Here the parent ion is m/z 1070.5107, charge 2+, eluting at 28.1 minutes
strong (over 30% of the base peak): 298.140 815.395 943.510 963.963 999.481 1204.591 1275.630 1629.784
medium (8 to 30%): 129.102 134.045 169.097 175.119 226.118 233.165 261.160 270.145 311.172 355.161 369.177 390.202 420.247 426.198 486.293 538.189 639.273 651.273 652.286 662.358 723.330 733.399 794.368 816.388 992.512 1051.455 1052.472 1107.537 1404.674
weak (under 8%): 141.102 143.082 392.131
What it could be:
- (carb)-VAPAEPQEAPDSTAAGGSASKR: 0.90
PTMs: carbamylation on the N-terminus
Calculated mass: 2139.0192 Da
Mass error: -5.8 ppm
Matched intensity: 71%
Bonds covered: 12 of 21
Annotated peaks: 175.119 y1, 662.358 y7, 733.399 y8, 992.512 y11, 1107.537 y12, 1204.591 y13, 1275.630 y14, 1404.674 y15, 1629.784 y17, 815.395 y17++, 963.963 y20++, 999.481 y21++, 143.082 b1, 311.172 b3, 141.102 int AP-CO, 169.097 int AP, 226.118 int PQ, 298.140 int PAE, 355.161 int EPQ, 369.177 int APAE, 426.198 int AEPQ

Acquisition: Sample organism: Homo sapiens. Recorded for this sample: material: liver tissue; method: LC-MS/MS, Q Exactive HF. Peptides were produced with trypsin as the protease. Fragmentation mode: HCD.